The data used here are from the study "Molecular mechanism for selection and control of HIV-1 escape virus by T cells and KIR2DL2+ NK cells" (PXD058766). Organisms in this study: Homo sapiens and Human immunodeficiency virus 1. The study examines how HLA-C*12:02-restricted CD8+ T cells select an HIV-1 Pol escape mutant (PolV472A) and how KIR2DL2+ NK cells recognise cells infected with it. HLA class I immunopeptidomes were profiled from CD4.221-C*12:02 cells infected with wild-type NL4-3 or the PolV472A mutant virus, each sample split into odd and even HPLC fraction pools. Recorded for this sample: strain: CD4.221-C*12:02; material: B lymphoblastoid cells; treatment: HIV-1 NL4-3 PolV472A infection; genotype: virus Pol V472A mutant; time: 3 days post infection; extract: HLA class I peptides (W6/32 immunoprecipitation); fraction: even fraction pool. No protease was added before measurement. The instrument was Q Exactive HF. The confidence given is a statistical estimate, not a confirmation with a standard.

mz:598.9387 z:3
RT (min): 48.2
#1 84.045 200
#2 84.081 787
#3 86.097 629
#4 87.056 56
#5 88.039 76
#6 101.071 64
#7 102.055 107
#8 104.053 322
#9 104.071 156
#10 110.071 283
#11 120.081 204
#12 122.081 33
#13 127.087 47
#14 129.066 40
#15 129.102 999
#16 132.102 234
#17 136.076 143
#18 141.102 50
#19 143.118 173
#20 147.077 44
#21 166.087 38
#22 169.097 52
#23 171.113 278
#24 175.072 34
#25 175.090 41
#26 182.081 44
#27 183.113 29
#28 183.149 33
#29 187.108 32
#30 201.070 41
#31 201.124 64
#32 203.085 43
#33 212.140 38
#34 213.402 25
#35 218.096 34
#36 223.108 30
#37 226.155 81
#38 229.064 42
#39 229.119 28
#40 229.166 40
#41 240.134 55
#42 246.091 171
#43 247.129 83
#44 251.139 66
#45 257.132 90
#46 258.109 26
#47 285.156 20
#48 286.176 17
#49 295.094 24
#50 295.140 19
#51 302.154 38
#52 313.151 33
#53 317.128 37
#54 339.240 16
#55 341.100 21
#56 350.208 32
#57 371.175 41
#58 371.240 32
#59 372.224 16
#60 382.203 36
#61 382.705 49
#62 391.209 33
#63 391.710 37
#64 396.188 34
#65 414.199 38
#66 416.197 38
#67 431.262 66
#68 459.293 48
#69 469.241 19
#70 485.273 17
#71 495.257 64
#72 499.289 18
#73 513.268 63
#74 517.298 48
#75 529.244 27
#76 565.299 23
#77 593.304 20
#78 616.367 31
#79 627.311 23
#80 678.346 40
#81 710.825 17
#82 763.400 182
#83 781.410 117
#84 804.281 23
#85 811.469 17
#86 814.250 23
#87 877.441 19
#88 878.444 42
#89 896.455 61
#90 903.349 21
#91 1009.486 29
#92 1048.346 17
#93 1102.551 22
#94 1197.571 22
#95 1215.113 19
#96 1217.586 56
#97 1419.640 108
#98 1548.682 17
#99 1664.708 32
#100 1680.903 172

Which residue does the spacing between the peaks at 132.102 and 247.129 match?
For a gap of 115.027, the match is aspartate (D), with residue mass 115.027.

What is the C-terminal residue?
L/I = leucine or isoleucine.

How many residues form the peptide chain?
It contains 16 residues.

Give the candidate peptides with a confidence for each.
1. SSTKLVSFHDDSDEDL 99%

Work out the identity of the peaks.
ion	m/z
E-18 immonium	84.05
K-17 immonium	84.08
L/I immonium	86.10
D immonium	88.04
E immonium	102.06
H immonium	110.07
F immonium	120.08
y_1	132.10
a_2	147.08
b_2	175.07
y_2-18	229.12
y_2	247.13
b_3-18	258.11
b_5-18	499.29
b_5	517.30
b_6	616.37
b_10	1102.55
b_11	1217.59
b_13	1419.64
b_14	1548.68